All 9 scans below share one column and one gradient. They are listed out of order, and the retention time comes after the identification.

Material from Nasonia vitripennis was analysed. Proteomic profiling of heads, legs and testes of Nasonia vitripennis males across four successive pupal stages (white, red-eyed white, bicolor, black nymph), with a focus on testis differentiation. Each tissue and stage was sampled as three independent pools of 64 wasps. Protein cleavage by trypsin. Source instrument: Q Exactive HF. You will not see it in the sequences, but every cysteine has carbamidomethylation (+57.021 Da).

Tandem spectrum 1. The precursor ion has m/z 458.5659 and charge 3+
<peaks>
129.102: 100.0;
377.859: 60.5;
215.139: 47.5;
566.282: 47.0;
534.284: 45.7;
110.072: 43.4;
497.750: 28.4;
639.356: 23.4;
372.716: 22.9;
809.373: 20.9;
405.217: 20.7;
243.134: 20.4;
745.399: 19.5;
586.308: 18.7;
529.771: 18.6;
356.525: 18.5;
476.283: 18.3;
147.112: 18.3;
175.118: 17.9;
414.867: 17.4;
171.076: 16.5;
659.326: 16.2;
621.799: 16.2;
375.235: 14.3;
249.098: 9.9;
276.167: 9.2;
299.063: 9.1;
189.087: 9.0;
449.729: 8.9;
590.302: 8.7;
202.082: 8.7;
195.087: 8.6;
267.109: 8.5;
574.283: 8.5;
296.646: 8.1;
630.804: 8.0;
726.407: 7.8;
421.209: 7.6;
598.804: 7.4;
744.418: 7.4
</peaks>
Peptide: IEHGKGEM(+15.99)TVTR
Match probability: 0.99
Fragment annotation: 110.07 [H immonium], 175.12 [y1], 215.14 [a2], 243.13 [b2], 276.17 [y2], 375.24 [y3], 377.86 [y10^3], 476.28 [y4], 497.75 [y9^2], 534.28 [y10-CH4SO^2], 566.28 [y10^2], 598.80 [y11-CH4SO^2], 621.80 [y11-H2O^2], 630.80 [y11^2], 809.37 [y7]
tR = 7.4 min

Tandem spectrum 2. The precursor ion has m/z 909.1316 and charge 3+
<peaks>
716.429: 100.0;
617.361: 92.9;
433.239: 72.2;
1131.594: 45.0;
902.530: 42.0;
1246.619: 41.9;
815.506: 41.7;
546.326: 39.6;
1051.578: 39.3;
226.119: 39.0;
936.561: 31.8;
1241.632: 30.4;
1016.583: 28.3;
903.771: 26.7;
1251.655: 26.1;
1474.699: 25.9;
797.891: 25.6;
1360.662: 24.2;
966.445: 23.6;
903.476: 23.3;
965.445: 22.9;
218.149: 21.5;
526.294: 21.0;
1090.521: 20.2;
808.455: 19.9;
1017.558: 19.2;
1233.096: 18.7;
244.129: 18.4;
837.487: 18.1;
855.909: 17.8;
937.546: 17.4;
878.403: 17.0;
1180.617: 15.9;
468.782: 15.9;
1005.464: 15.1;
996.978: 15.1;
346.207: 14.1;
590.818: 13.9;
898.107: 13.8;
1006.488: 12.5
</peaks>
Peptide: DKPNRLLVDEANNDDNSVVALSQAK
Match probability: 0.99
Fragment annotation: 218.15 [y2], 226.12 [b2-H2O], 244.13 [b2], 346.21 [y3], 433.24 [y4], 468.78 [b8^2], 526.29 [b9^2], 546.33 [y5], 590.82 [b10^2], 617.36 [y6], 716.43 [y7], 797.89 [b14^2], 815.51 [y8], 837.49 [b7], 902.53 [y9], 936.56 [b8], 996.98 [b18-NH3^2], 1005.46 [b18^2], 1016.58 [y10], 1051.58 [b9], 1090.52 [b20^2], 1131.59 [y11], 1180.62 [b10], 1233.10 [y23-NH3^2], 1241.63 [y23^2], 1246.62 [y12], 1251.66 [b11], 1360.66 [y13], 1474.70 [y14]
tR = 54.3 min

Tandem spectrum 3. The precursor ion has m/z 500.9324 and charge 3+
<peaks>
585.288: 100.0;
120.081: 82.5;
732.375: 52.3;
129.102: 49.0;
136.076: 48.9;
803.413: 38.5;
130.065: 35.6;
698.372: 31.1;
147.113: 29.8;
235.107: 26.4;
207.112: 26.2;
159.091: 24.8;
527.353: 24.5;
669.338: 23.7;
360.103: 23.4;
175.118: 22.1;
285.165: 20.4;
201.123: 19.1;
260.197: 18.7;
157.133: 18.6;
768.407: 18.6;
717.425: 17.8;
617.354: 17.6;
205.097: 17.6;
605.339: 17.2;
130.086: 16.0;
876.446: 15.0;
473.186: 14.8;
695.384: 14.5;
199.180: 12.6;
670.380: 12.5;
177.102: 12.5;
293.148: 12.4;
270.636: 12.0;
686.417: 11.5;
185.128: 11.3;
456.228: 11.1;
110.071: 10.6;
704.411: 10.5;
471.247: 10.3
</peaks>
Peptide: RQWNLADDELLK
Match probability: 0.99
Fragment annotation: 129.10 [y1-H2O], 130.09 [y1-NH3], 147.11 [y1], 159.09 [W immonium], 260.20 [y2], 285.17 [b2], 293.15 [b4^2], 360.10 [int(DDE)], 471.25 [b3], 473.19 [int(DDEL)], 585.29 [b4], 617.35 [y5], 670.38 [a5], 698.37 [b5], 732.38 [y6], 803.41 [y7]
tR = 57.9 min

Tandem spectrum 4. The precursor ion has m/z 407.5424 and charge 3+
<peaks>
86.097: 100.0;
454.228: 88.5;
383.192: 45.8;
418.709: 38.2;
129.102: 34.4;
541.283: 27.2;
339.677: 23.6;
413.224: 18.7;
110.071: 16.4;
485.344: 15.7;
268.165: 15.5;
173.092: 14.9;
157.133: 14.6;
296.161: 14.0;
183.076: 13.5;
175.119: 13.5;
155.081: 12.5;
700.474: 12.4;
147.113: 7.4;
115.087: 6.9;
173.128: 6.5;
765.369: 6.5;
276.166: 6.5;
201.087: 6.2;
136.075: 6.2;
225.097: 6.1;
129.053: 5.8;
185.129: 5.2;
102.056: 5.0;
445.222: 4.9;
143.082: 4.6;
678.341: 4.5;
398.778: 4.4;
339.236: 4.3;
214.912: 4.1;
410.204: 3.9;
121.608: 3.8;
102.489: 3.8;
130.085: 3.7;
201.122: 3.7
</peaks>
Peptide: EAIAASHQHTR
Match probability: 0.99
Fragment annotation: 86.10 [L/I immonium], 102.06 [a1], 110.07 [H immonium], 115.09 [int(AA-CO)], 143.08 [int(AA)], 157.13 [int(AI-CO)], 173.09 [a2], 175.12 [y1], 183.08 [b2-H2O], 185.13 [int(AI)], 201.09 [b2], 225.10 [int(SH)], 276.17 [y2], 296.16 [b3-H2O], 339.68 [y5^2], 383.19 [y6^2], 413.22 [y3], 418.71 [y7^2], 445.22 [y8-H2O^2], 454.23 [y8^2], 541.28 [y4], 678.34 [y5], 765.37 [y6]
tR = 6.0 min

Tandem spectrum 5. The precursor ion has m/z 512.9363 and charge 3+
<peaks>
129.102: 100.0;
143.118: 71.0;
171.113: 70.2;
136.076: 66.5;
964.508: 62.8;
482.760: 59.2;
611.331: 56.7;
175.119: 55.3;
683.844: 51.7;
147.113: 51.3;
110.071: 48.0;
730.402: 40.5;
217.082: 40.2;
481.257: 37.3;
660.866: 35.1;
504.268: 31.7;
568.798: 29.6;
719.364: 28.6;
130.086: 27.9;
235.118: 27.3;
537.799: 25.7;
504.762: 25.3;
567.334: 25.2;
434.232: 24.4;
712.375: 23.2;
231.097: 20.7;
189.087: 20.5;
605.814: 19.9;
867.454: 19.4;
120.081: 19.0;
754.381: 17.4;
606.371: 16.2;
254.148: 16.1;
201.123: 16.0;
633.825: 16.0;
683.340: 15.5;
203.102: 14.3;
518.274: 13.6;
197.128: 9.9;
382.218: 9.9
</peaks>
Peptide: VATETAPHYALAHR
Match probability: 0.99
Fragment annotation: 110.07 [H immonium], 136.08 [Y immonium], 143.12 [a2], 171.11 [b2], 175.12 [y1], 203.10 [int(TE-CO)], 231.10 [int(TE)], 235.12 [int(PH)], 254.15 [b3-H2O], 434.23 [y7^2], 482.76 [y8^2], 518.27 [y9^2], 567.33 [y5], 568.80 [y10^2], 683.84 [y12^2], 719.36 [y13^2], 730.40 [y6], 867.45 [y7], 964.51 [y8]
tR = 23.5 min

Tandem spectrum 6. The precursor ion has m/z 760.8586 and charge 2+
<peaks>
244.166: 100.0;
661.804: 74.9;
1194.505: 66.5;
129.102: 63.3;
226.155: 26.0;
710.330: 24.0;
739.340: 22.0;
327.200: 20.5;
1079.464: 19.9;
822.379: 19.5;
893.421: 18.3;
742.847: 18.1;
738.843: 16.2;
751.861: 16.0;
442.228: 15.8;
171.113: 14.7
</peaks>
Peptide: TPKDDAASSSESTPK
Match probability: 0.99
Fragment annotation: 129.10 [y1-H2O], 171.11 [a2], 226.16 [y2-H2O], 244.17 [y2], 327.20 [b3], 442.23 [b4], 661.80 [y13^2], 710.33 [y14^2], 822.38 [y8], 893.42 [y9], 1194.51 [y12]
tR = 9.6 min

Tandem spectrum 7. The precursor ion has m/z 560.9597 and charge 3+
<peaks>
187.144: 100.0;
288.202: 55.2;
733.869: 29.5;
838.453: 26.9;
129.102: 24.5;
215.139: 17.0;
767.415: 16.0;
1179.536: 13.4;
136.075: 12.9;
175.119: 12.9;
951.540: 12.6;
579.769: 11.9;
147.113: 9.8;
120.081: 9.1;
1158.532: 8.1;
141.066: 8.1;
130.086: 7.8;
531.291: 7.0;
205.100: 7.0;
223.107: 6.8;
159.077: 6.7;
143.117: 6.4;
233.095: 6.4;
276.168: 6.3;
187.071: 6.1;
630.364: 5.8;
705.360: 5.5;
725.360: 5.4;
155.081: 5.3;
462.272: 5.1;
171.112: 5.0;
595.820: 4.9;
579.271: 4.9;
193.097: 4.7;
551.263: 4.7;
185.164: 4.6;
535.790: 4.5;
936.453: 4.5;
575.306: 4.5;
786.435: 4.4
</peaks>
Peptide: TLGSDQQIAHVQDIR
Match probability: 0.99
Fragment annotation: 143.12 [int(LG-CO)], 171.11 [int(LG)], 175.12 [y1], 187.14 [a2], 215.14 [b2], 288.20 [y2], 531.29 [y4], 595.82 [y10-NH3^2], 630.36 [y5], 705.36 [y12^2], 725.36 [y13-NH3^2], 733.87 [y13^2], 767.42 [y6], 838.45 [y7], 951.54 [y8]
tR = 40.5 min

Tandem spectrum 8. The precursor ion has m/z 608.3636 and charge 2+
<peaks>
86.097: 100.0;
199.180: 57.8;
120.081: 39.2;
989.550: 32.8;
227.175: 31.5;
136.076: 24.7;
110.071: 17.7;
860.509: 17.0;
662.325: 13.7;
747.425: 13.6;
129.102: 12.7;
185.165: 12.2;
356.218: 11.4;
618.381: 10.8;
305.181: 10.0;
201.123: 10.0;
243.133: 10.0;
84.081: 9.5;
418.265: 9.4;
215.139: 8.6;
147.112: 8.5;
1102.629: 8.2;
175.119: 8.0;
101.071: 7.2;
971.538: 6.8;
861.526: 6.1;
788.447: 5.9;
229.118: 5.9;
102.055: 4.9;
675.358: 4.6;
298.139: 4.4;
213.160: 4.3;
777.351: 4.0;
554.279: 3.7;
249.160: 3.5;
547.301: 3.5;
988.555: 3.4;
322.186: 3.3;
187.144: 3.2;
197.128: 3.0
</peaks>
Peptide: ILELESILSAK
Match probability: 0.99
Fragment annotation: 84.08 [K-NH3 immonium], 86.10 [L/I immonium], 102.06 [E immonium], 129.10 [y1-H2O], 147.11 [y1], 199.18 [a2], 201.12 [y2-NH3], 215.14 [int(LE-CO)], 227.18 [b2], 243.13 [int(LE)], 305.18 [y3], 356.22 [b3], 418.27 [y4], 618.38 [y6], 747.43 [y7], 860.51 [y8], 971.54 [y9-H2O], 989.55 [y9], 1102.63 [y10]
Apparently also in the isolation window: DLSLLQIQMR/2 at m/z 608.84, with 175.12 [y1], 229.12 [b2], 547.30 [y4], 675.36 [y5], 788.45 [y6], 988.56 [y8]
tR = 81.6 min

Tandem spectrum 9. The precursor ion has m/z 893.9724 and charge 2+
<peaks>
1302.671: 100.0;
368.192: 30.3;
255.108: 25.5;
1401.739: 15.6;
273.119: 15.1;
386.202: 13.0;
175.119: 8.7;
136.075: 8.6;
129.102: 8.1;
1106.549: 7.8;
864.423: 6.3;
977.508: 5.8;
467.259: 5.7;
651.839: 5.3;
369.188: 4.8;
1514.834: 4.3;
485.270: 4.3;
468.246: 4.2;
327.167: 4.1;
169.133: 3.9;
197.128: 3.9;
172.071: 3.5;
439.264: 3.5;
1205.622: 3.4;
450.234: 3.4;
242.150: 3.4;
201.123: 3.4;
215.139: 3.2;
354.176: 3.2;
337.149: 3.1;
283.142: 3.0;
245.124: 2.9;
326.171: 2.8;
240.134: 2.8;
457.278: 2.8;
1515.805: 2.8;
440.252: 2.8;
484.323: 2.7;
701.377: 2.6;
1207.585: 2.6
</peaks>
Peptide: NGTIVPVEITCSLLDR
Match probability: 0.99
Fragment annotation: 169.13 [int(VP-CO)], 172.07 [b2], 175.12 [y1], 197.13 [int(VP)], 201.12 [int(SL)], 215.14 [int(TI)], 245.12 [a3], 255.11 [b3-H2O], 273.12 [b3], 326.17 [int(PVE)], 368.19 [b4-H2O], 386.20 [b4], 457.28 [a5], 467.26 [b5-H2O], 468.25 [b5-NH3], 485.27 [b5], 651.84 [y11^2], 701.38 [y12^2], 864.42 [y7], 977.51 [y8], 1106.55 [y9], 1205.62 [y10], 1302.67 [y11], 1401.74 [y12], 1514.83 [y13]
tR = 82.7 min